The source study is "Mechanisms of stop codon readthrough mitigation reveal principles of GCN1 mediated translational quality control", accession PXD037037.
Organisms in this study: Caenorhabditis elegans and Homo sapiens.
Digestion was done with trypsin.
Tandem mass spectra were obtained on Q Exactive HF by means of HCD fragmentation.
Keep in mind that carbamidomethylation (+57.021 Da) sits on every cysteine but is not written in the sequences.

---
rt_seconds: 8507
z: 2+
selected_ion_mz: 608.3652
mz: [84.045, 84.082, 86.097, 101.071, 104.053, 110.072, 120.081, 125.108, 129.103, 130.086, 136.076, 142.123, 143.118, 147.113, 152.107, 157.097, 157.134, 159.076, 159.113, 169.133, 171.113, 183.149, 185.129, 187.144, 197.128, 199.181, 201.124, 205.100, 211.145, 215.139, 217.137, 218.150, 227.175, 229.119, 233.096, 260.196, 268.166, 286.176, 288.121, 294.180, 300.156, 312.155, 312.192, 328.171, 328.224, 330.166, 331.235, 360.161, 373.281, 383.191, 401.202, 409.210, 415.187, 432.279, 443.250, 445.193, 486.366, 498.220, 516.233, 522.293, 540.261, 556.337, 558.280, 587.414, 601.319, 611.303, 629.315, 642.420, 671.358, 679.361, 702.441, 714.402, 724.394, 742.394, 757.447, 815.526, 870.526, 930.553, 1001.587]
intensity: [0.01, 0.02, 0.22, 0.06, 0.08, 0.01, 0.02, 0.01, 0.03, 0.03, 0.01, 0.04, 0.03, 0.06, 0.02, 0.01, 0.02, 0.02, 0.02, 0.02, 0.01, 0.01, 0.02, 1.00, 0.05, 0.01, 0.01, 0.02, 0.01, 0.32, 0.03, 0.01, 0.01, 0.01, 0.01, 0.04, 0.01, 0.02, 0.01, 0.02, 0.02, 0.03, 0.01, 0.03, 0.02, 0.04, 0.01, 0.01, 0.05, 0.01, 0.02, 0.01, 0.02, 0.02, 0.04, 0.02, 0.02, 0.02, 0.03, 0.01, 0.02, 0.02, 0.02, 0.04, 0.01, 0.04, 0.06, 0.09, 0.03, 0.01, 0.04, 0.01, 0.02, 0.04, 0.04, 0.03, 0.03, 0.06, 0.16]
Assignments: 147.113 is y1 +K, 260.196 is y2 +I, 373.281 is y3 +L, 486.366 is y4 +L, 587.414 is y5 +T, 702.441 is y6 +D, 815.526 is y7 +L, 930.553 is y8 +D, 1001.587 is y9 +A, 215.139 is b2 +TL, 286.176 is b3 +A, 401.202 is b4 +D, 629.315 is b6 +LD, 129.103 is y1-H2O, 130.086 is y1-NH3, 197.128 is b2-H2O, 268.166 is b3-H2O, 383.191 is b4-H2O, 611.303 is b6-H2O, 187.144 is a2, 601.319 is a6, 157.134 is int(LA-CO), 185.129 is int(LA), 199.181 is int(LL-CO), 201.124 is int(DL-CO), 227.175 is int(LL), 229.119 is int(DL), 300.156 is int(LAD), 312.155 is int(LDT-H2O), 328.224 is int(TLL), 330.166 is int(LDT), 443.250 is int(LDTL), 445.193 is int(DLDT), 84.082 is immonium K-NH3, 86.097 is immonium L/I
Candidate: TLADLDTLLIK
Conf.: 99%
Formula: C55H98N12O18 | Theoretical neutral mass: 1214.7122 Da | Mass error: +3.0 ppm | Protein: Basement membrane proteoglycan (unc-52, Q06561) | Organism: Caenorhabditis elegans | Measured neutral mass: 1214.716 Da | Peptide ends: one end was not made by the enzyme